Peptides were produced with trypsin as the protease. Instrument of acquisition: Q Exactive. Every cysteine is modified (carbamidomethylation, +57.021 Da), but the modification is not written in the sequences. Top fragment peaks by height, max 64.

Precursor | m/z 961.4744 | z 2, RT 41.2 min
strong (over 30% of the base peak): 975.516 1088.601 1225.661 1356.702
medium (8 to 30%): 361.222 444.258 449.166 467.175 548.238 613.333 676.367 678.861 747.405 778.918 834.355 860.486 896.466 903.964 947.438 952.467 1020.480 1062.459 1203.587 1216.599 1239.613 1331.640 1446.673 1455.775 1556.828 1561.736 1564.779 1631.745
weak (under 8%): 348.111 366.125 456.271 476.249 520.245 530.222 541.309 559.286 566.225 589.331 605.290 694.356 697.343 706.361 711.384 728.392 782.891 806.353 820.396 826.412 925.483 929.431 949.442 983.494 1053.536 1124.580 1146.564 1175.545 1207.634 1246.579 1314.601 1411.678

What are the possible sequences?
DSYTVMHLDLASLDSVR (almost certain)

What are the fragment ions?
1356.70 (y12), 1225.66 (y11), 1088.60 (y10), 975.52 (y9), 1455.78 (y13), 860.49 (y8), 449.17 (b4-H2O), 548.24 (b5-H2O), 613.33 (y11 2+), 952.47 (precursor-H2O 2+), 1556.83 (y14), 361.22 (y3), 834.36 (b7), 747.41 (y7), 467.18 (b4), 947.44 (b8), 1561.74 (b14), 676.37 (y6), 1062.46 (b9), 678.86 (y12 2+), 778.92 (y14 2+), 903.96 (y16 2+), 806.35 (a7), 728.39 (y13 2+), 1175.55 (b10), 1246.58 (b11), 366.13 (b3), 1207.63 (y11-H2O), 476.25 (y4), 929.43 (b8-H2O), 589.33 (y5)